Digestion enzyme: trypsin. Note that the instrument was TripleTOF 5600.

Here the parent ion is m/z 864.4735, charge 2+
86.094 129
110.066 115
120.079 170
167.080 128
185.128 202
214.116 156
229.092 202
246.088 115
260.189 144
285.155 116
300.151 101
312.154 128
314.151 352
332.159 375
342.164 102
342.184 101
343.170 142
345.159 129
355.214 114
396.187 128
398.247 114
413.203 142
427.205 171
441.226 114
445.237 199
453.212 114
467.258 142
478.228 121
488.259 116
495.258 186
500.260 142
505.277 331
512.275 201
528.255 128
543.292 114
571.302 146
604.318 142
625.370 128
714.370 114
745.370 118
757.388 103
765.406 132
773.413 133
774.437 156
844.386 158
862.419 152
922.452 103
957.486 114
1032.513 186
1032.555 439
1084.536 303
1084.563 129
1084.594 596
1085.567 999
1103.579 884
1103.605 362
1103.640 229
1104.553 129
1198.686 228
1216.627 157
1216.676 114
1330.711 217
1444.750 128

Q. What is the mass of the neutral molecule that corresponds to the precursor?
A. By the relation M = (m/z − 1.00728) × 2, M is 1726.932 Da.

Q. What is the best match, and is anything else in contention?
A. LAVNNIAGIEEVNMIK
P(correct): 0.99

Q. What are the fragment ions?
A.
- y4, 505.277
- y7, 862.419
- y8^2, 488.259
- y9, 1032.555
- y10, 1103.579
- y11, 1216.676
- y12, 1330.711
- y13, 1444.750
- b2, 185.128
- b4, 398.247
- b5, 512.275
- b6, 625.370
- y10-H2O, 1085.567
- y10-H2O^2, 543.292
- y13-NH3^2, 714.370
- b5-NH3, 495.258
- int. AVN, 285.155
- int. VNM, 345.159
- L/I immonium, 86.094

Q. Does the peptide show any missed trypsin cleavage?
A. None were missed.

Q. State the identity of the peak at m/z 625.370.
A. That's b6 at m/z 625.370, in other words the first 6 residues (LAVNNI), charge 1+.